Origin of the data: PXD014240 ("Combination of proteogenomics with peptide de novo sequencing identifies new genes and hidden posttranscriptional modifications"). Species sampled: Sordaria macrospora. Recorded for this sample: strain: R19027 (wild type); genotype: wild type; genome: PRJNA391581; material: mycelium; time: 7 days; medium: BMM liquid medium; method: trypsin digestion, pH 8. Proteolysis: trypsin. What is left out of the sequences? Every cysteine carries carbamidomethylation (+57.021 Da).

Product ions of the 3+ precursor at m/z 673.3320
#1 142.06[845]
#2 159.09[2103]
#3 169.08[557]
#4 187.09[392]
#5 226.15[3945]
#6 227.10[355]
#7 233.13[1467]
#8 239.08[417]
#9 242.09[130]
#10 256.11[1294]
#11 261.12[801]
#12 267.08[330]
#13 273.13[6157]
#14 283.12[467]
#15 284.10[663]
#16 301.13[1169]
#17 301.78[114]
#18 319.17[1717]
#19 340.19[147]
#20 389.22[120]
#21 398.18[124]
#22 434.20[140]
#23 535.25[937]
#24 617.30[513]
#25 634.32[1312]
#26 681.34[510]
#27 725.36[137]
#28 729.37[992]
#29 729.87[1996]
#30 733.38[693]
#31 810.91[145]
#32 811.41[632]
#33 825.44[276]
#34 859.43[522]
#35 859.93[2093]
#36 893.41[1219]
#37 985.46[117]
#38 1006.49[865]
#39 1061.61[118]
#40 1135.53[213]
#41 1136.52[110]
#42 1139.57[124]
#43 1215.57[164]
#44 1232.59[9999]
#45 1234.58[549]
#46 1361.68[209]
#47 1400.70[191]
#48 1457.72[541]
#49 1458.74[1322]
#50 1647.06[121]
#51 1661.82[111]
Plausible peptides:
1. NWPYPKPEICVVTDGSR, 99%
Modifications: only the fixed ones
Source protein: Malic enzyme (SMACR_02528, A0A8S8ZTS4)
Location: 432-448
Species: Sordaria macrospora
Residues whose order the peaks leave open: N1-W2, P5-K6, G15-R17
Explained peaks: imm. W at 159.09, int PK at 226.15, int PE at 227.10, int PY-CO at 233.13, int PY at 261.12, a2 at 273.13, b2-H2O at 283.12, b2-NH3 at 284.10, b2 at 301.13, y3 at 319.17, int PEI at 340.19, int YPK at 389.22, b3 at 398.18, y4 at 434.20, y5 at 535.25, y6 at 634.32, int PKPEIC at 725.36, y13++ at 729.37, y7 at 733.38, y14++ at 810.91, y15++ at 859.43, y8 at 893.41, y9 at 1006.49, y10 at 1135.53, y11-NH3 at 1215.57, y11 at 1232.59, y13 at 1457.72